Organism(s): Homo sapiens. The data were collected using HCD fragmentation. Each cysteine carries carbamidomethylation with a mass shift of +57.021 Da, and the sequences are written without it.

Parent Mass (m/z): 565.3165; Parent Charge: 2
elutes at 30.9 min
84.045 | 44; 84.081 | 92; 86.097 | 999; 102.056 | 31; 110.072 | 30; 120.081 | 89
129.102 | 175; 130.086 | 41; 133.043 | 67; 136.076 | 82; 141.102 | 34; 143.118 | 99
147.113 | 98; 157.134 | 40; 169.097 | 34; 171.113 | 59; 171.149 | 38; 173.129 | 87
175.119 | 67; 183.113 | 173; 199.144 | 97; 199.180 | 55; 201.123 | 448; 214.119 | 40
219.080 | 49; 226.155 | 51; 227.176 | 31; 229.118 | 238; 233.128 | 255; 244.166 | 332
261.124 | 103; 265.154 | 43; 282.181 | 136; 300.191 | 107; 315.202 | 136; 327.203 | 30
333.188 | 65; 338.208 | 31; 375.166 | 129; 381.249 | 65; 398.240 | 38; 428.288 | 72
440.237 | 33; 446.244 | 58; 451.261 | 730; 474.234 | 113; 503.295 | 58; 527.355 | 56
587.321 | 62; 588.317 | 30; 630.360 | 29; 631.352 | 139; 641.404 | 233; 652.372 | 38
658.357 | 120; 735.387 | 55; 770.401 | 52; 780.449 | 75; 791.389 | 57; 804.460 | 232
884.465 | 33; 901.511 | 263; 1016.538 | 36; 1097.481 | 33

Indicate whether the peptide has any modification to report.
No.

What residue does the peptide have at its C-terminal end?
Lysine, K.

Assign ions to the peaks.
147.11 is y1, 244.17 is y2, 315.20 is y3, 428.29 is y4, 527.36 is y5, 641.40 is y6, 804.46 is y7, 901.51 is y8, 451.26 is y8++, 1016.54 is y9, 229.12 is b2, 129.10 is y1-H2O, 130.09 is y1-NH3, 226.16 is y2-H2O, 201.12 is a2, 141.10 is int AP-CO, 169.10 is int AP, 214.12 is int NV, 233.13 is int PY-CO, 261.12 is int PY, 282.18 is int LAP, 327.20 is int NVL, 375.17 is int PYN, 381.25 is int VLAP, 398.24 is int NVLA, 474.23 is int PYNV, 587.32 is int PYNVL, 658.36 is int PYNVLA, 84.08 is immonium K-NH3, 86.10 is immonium L/I, 136.08 is immonium Y

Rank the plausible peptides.
- LDPYNVLAPK [secure, 99%]